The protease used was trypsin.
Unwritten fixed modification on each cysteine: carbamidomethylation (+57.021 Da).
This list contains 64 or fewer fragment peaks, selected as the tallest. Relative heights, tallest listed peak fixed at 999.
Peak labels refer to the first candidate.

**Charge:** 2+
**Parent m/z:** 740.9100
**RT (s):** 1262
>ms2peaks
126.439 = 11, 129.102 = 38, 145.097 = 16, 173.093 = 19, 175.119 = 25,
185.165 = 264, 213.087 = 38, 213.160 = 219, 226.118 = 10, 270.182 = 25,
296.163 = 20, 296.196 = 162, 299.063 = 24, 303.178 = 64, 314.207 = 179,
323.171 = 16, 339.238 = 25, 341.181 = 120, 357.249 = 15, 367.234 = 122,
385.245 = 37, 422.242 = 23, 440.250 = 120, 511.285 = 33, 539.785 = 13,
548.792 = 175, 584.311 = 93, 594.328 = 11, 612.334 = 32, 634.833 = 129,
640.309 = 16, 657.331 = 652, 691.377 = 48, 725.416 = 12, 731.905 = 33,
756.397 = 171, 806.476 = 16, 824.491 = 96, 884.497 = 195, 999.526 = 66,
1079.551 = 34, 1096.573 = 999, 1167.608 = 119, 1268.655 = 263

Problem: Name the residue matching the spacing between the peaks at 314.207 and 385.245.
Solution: Measured gap 71.038 versus residue mass 71.037: a match to alanine (A).

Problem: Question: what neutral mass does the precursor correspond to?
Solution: Take the m/z, subtract 1.00728, multiply what remains by 2, and you get 1479.805 Da.

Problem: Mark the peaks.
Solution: [(175.119, "y1 +R"), (303.178, "y3 +GA"), (657.331, "y6 +PQE"), (756.397, "y7 +V"), (884.497, "y8 +K"), (999.526, "y9 +D"), (1096.573, "y10 +P"), (548.792, "y10(2+)"), (1167.608, "y11 +A"), (584.311, "y11(2+)"), (1268.655, "y12 +T"), (634.833, "y12(2+)"), (691.377, "y13(2+) +I"), (213.160, "b2 +VI"), (314.207, "b3 +T"), (385.245, "b4 +A"), (725.416, "b7 +PDK"), (824.491, "b8 +V"), (640.309, "y6-NH3"), (1079.551, "y10-NH3"), (539.785, "y10-H2O(2+)"), (296.196, "b3-H2O"), (367.234, "b4-H2O"), (806.476, "b8-H2O"), (185.165, "a2"), (357.249, "a4"), (731.905, "precursor-H2O(2+)"), (145.097, "TA-CO internal"), (173.093, "TA internal"), (213.087, "PD internal"), (226.118, "PQ internal"), (341.181, "PDK internal"), (440.250, "PDKV internal")]

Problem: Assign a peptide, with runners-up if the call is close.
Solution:
* VITAPDKVPQEGAR | 99%

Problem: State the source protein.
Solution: Multicopper oxidase (SMACR_03042, A0A8S8ZTW7), residues 583 to 596.

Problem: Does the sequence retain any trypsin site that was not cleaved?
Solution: 1, namely after K7.

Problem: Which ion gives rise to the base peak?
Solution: The identity of the m/z 1096.573 peak is y10: the last 10 residues (PDKVPQEGAR), charge 1+.